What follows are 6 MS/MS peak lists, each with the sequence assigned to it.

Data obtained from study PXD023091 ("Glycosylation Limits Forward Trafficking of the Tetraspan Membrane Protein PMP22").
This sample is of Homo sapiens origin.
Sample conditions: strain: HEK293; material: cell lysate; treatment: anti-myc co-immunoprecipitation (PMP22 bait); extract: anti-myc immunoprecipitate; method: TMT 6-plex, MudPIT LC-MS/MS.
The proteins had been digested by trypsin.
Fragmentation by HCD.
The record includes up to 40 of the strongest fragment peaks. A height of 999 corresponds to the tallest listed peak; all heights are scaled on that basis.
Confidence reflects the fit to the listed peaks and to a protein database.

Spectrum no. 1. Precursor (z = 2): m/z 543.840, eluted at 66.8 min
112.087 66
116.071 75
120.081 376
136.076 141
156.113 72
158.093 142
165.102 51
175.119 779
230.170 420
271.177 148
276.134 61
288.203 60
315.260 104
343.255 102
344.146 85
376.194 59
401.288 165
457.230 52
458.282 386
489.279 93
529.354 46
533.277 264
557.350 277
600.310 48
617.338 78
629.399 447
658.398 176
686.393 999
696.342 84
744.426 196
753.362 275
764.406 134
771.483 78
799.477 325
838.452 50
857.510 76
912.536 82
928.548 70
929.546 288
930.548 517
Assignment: (tmt)-IDVEILR [secure]
Monoisotopic mass: 1085.6647 Da
Cleavages seen: 6 of 6
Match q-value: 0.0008
Neutral mass: 1085.665 Da
Order not fixed by the main ion series: none
Assignments: 175.119 (y1), 288.203 (y2), 401.288 (y3), 629.399 (y5), 744.426 (y6), 343.255 (b1), 458.282 (b2), 557.350 (b3), 686.393 (b4), 799.477 (b5), 158.093 (y1-NH3), 271.177 (y2-NH3), 315.260 (a1), 529.354 (a3), 658.398 (a4), 771.483 (a5), 344.146 (internal DVE), 457.230 (internal DVEI), 112.087 (immonium R-NH3), 230.170 (cleaved tag)

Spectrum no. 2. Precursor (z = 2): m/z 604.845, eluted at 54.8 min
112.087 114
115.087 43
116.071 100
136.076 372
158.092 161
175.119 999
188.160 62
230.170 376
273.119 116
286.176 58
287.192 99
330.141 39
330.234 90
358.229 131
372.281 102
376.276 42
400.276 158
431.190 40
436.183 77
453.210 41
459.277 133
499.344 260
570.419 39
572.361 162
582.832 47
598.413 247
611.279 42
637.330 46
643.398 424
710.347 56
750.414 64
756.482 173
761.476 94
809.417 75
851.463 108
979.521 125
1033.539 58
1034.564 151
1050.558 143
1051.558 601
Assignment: (tmt)-GIVVYTGDR [secure]
Monoisotopic mass: 1207.6764 Da
Cleavages seen: 6 of 8
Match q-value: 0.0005
Neutral mass: 1207.675 Da
Order not fixed by the main ion series: T6-D8
Assignments: 175.119 (y1), 611.279 (y5), 710.347 (y6), 809.417 (y7), 287.192 (b1), 400.276 (b2), 499.344 (b3), 598.413 (b4), 761.476 (b5), 1034.564 (b8), 158.092 (y1-NH3), 273.119 (y2-NH3), 330.141 (y3-NH3), 431.190 (y4-NH3), 372.281 (a2), 570.419 (a4), 112.087 (immonium R-NH3), 136.076 (immonium Y), 230.170 (cleaved tag)

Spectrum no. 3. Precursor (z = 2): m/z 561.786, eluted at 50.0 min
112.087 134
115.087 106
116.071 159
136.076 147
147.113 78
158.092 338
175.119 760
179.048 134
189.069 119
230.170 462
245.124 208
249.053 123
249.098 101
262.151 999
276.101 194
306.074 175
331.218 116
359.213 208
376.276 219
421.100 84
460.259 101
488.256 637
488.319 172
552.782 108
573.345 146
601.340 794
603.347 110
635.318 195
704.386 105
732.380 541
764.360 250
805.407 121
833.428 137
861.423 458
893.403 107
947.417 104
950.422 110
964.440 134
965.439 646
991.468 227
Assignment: (tmt)-EELMESR [secure]
Monoisotopic mass: 1121.5590 Da
Cleavages seen: 6 of 6
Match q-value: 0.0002
Neutral mass: 1121.557 Da
Order not fixed by the main ion series: none
Assignments: 175.119 (y1), 262.151 (y2), 635.318 (y5), 764.360 (y6), 359.213 (b1), 488.256 (b2), 601.340 (b3), 732.380 (b4), 861.423 (b5), 158.092 (y1-NH3), 245.124 (y2-NH3), 331.218 (a1), 460.259 (a2), 573.345 (a3), 704.386 (a4), 833.428 (a5), 552.782 (parent-H2O++), 112.087 (immonium R-NH3), 230.170 (cleaved tag)

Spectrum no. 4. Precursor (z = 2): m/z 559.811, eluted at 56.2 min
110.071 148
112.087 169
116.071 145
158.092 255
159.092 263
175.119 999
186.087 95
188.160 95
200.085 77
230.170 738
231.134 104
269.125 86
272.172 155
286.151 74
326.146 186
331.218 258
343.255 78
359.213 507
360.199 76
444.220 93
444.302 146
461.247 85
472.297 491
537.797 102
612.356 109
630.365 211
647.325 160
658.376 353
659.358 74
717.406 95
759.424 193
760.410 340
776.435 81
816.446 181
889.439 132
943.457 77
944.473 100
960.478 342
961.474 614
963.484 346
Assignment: (tmt)-ELWTGQR [secure]
Monoisotopic mass: 1117.6083 Da
Cleavages seen: 6 of 6
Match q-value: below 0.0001
Neutral mass: 1117.607 Da
Order not fixed by the main ion series: none
Assignments: 175.119 (y1), 360.199 (y3), 461.247 (y4), 647.325 (y5), 760.410 (y6), 359.213 (b1), 472.297 (b2), 658.376 (b3), 759.424 (b4), 816.446 (b5), 158.092 (y1-NH3), 286.151 (y2-NH3), 444.220 (y4-NH3), 331.218 (a1), 444.302 (a2), 186.087 (internal GQ), 112.087 (immonium R-NH3), 159.092 (immonium W), 230.170 (cleaved tag)

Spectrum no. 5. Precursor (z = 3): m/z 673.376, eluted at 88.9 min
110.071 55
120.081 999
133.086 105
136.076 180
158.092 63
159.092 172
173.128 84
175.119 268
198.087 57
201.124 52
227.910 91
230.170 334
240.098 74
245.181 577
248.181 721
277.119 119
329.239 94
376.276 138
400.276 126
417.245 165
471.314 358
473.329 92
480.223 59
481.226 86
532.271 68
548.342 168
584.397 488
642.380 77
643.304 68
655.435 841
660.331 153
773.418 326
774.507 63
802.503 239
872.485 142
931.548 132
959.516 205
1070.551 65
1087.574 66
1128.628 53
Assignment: (tmt)-VAALAFEQSVLQDLER [secure]
Monoisotopic mass: 2017.1047 Da
Cleavages seen: 14 of 15
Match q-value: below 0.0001
Neutral mass: 2017.106 Da
Order not fixed by the main ion series: L14-E15
Assignments: 175.119 (y1), 417.245 (y3), 532.271 (y4), 660.331 (y5), 773.418 (y6), 872.485 (y7), 959.516 (y8), 1087.574 (y9), 329.239 (b1), 400.276 (b2), 471.314 (b3), 584.397 (b4), 655.435 (b5), 802.503 (b6), 931.548 (b7), 158.092 (y1-NH3), 643.304 (y5-NH3), 1070.551 (y9-NH3), 1128.628 (b9-H2O), 774.507 (a6), 277.119 (internal FE), 120.081 (immonium F), 230.170 (cleaved tag)

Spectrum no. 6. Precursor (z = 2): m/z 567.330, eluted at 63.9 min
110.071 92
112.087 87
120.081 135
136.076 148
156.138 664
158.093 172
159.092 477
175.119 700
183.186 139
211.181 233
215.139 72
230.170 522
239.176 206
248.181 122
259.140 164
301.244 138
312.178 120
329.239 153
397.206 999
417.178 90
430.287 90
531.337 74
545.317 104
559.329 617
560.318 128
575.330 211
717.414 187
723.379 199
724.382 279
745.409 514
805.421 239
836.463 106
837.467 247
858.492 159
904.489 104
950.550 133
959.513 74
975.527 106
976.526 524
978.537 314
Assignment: (tmt)-VTEWITR [secure]
Monoisotopic mass: 1132.6443 Da
Cleavages seen: 6 of 6
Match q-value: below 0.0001
Neutral mass: 1132.645 Da
Order not fixed by the main ion series: none
Assignments: 175.119 (y1), 575.330 (y4), 805.421 (y6), 329.239 (b1), 430.287 (b2), 559.329 (b3), 745.409 (b4), 858.492 (b5), 158.093 (y1-NH3), 259.140 (y2-NH3), 301.244 (a1), 531.337 (a3), 717.414 (a4), 417.178 (internal TEW), 112.087 (immonium R-NH3), 159.092 (immonium W), 230.170 (cleaved tag)